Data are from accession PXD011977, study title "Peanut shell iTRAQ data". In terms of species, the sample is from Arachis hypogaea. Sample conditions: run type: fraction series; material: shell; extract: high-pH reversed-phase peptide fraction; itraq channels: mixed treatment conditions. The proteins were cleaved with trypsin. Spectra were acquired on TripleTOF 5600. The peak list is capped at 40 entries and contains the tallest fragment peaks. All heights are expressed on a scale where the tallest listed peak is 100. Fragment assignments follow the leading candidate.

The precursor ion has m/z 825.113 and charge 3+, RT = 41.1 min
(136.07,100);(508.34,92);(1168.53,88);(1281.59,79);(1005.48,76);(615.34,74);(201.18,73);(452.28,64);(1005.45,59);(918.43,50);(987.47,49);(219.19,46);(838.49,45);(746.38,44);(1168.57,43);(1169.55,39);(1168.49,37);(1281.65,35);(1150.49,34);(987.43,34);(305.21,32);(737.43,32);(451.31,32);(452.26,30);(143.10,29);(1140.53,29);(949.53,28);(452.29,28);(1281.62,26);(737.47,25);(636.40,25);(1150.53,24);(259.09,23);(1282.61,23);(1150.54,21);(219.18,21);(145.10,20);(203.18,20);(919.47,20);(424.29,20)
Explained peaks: immonium Y at 136.07, whole tag at 305.21, a1 at 424.29, y1 at 451.31, b1 at 452.28, y2 at 508.34, b2 at 615.34, y3 at 636.40, b3 at 746.38, y5 at 838.49, b5 at 918.43, y6-NH3 at 949.53, b6-H2O at 987.47, b6 at 1005.45, a7 at 1140.53, b7-H2O at 1150.53, b7 at 1168.53, b8 at 1281.62, b8 M+1 at 1282.61
First choice: [iTRAQ8plex]-FYMGDSYIILQTTQGK[iTRAQ8plex]
Assignment confidence: very strong, 99%
Modifications: an iTRAQ 8-plex tag on the N-terminus and an iTRAQ 8-plex tag on K16
Elemental formula: C99[13C]14H177N25[15N]2O32S
Matched intensity: 54%
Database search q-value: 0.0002
Neutral mass: 2472.317 Da